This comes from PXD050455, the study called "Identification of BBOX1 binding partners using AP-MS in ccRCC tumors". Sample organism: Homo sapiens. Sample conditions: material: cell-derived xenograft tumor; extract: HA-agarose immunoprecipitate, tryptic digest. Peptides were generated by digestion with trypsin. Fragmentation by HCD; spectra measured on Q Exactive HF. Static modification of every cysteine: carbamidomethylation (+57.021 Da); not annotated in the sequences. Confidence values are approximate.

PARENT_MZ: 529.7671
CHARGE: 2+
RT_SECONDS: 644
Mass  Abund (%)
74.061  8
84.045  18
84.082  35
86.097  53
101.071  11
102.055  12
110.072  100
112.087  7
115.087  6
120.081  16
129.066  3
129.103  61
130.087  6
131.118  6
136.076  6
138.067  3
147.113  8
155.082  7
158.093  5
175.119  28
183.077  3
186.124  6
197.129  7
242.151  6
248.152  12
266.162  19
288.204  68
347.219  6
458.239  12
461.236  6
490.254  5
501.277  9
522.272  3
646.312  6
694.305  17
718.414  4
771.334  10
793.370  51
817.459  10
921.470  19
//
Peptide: HKVCMDLR
How sure: 99%
Mods: only the fixed ones; Elemental formula: C43H75N15O12S2; Backbone bonds with an ion: 5 of 7; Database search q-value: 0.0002; Observed mass: 1057.520 Da; Order not fixed by the main ion series: C4-D6
What each peak is: 84.082 (imm(K-NH3)), 86.097 (imm(L/I)), 110.072 (imm(H)), 112.087 (imm(R-NH3)), 158.093 (y1-NH3), 175.119 (y1), 248.152 (b2-H2O), 266.162 (b2), 288.204 (y2), 347.219 (b3-H2O), 461.236 (y7++), 694.305 (y5), 771.334 (b6), 793.370 (y6), 921.470 (y7)